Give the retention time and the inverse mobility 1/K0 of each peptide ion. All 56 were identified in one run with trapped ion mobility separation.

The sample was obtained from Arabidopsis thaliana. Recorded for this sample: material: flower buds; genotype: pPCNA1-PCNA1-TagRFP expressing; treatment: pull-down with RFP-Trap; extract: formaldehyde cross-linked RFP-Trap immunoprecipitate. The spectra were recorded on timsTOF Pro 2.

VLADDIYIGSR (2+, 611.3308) RT 40.7 min; 1/K0 = 0.904
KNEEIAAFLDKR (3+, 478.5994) RT 32.9 min; 1/K0 = 0.776
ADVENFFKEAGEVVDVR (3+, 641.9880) RT 68.2 min; 1/K0 = 0.864
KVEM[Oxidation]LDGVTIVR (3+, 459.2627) RT 32.6 min; 1/K0 = 0.765
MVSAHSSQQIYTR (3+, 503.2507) RT 14.1 min; 1/K0 = 0.778
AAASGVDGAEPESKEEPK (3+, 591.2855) RT 12.2 min; 1/K0 = 0.871
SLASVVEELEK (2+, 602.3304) RT 64.0 min; 1/K0 = 0.915
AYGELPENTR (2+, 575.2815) RT 17.4 min; 1/K0 = 0.883
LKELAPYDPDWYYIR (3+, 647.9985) RT 60.4 min; 1/K0 = 0.865
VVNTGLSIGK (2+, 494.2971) RT 25.7 min; 1/K0 = 0.825
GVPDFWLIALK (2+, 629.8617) RT 77.4 min; 1/K0 = 0.917
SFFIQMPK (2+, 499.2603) RT 25.0 min; 1/K0 = 0.825
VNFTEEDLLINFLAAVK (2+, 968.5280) RT 80.2 min; 1/K0 = 1.161
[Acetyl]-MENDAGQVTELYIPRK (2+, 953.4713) RT 52.2 min; 1/K0 = 1.165
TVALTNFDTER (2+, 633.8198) RT 35.0 min; 1/K0 = 0.915
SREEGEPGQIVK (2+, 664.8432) RT 13.5 min; 1/K0 = 0.943
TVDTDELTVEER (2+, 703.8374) RT 25.1 min; 1/K0 = 0.961
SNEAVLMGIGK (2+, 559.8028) RT 37.7 min; 1/K0 = 0.864
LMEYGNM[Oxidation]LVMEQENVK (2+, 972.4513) RT 44.3 min; 1/K0 = 1.144
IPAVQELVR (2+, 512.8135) RT 43.2 min; 1/K0 = 0.834
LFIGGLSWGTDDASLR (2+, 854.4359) RT 70.9 min; 1/K0 = 1.084
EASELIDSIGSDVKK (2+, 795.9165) RT 40.1 min; 1/K0 = 1.069
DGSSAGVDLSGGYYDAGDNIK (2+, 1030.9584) RT 38.6 min; 1/K0 = 1.162
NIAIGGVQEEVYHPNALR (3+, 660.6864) RT 45.3 min; 1/K0 = 0.894
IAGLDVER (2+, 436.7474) RT 25.8 min; 1/K0 = 0.797
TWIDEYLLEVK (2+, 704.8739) RT 71.4 min; 1/K0 = 0.987
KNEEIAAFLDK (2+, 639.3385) RT 38.9 min; 1/K0 = 0.925
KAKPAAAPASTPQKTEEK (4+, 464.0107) RT 10.9 min; 1/K0 = 0.816
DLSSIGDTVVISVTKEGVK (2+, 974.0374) RT 66.9 min; 1/K0 = 1.225
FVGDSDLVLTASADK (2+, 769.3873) RT 46.4 min; 1/K0 = 1.010
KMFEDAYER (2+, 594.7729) RT 18.1 min; 1/K0 = 0.884
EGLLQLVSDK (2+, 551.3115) RT 56.1 min; 1/K0 = 0.851
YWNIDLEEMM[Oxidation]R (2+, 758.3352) RT 59.4 min; 1/K0 = 0.993
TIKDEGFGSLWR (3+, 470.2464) RT 47.3 min; 1/K0 = 0.757
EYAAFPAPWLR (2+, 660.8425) RT 67.3 min; 1/K0 = 0.920
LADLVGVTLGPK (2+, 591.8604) RT 55.0 min; 1/K0 = 0.938
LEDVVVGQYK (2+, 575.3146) RT 28.6 min; 1/K0 = 0.887
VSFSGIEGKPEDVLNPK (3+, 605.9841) RT 45.9 min; 1/K0 = 0.830
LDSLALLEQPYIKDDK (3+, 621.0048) RT 60.0 min; 1/K0 = 0.873
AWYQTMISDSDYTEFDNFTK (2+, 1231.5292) RT 70.1 min; 1/K0 = 1.225
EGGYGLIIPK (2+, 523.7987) RT 44.6 min; 1/K0 = 0.858
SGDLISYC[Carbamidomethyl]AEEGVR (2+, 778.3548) RT 34.8 min; 1/K0 = 1.007
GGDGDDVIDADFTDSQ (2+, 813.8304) RT 41.2 min; 1/K0 = 1.013
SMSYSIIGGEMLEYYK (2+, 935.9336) RT 68.6 min; 1/K0 = 1.125
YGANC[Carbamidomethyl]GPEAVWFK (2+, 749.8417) RT 49.1 min; 1/K0 = 0.984
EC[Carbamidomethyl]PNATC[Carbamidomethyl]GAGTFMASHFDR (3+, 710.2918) RT 37.4 min; 1/K0 = 0.980
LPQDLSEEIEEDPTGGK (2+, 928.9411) RT 39.5 min; 1/K0 = 1.069
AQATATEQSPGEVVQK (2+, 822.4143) RT 14.8 min; 1/K0 = 1.016
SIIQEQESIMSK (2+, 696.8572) RT 35.6 min; 1/K0 = 0.967
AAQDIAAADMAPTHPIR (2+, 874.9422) RT 29.8 min; 1/K0 = 1.158
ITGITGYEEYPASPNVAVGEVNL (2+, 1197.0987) RT 69.5 min; 1/K0 = 1.221
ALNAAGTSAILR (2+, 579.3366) RT 33.6 min; 1/K0 = 0.885
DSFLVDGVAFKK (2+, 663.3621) RT 48.6 min; 1/K0 = 0.968
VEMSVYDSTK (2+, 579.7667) RT 21.0 min; 1/K0 = 0.874
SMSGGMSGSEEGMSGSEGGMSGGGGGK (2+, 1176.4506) RT 17.6 min; 1/K0 = 1.179
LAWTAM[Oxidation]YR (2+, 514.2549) RT 30.8 min; 1/K0 = 0.821